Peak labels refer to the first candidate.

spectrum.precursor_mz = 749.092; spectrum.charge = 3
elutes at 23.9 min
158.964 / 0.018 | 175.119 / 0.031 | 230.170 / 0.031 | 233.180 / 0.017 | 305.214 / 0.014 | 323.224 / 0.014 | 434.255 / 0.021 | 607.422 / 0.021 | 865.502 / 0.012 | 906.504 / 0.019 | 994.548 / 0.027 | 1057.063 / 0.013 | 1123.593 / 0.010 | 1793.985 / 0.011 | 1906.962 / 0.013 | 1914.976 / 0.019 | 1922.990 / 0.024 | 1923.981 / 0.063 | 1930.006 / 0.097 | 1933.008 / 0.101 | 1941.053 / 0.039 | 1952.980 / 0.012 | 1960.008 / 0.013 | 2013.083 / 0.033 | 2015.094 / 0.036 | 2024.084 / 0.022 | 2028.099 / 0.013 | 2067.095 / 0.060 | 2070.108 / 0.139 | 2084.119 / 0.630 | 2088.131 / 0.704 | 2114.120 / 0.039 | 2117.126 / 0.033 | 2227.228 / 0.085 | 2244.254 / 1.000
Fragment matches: 175.119 -> y1 +R; 607.422 -> y2 +K(tmtpro); 865.502 -> y4 +EE; 994.548 -> y5 +E; 1123.593 -> y6 +E; 906.504 -> y9^2 +QQK(tmtpro); 434.255 -> b1 +(tmtpro)-E; 1793.985 -> y9-H2O; 305.214 -> whole tag
Best match: (tmtpro)-EQQK(tmtpro)EEEEK(tmtpro)R
Reliability: 0.90
Formula: C77[13C]21H164N20[15N]6O32; Monoisotopic mass: 2244.2532 Da; Explained intensity: 5%; Observed mass: 2244.254 Da

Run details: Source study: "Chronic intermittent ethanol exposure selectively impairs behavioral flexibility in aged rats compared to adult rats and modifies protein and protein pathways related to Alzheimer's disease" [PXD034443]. The sample was prepared from Rattus norvegicus. Sample details: material: hippocampus; time: aged (70 weeks old at start); tmt mix: ethanol gavage and water gavage rats; fraction: 17. Digestion enzyme: trypsin. The spectra were recorded on Q Exactive HF.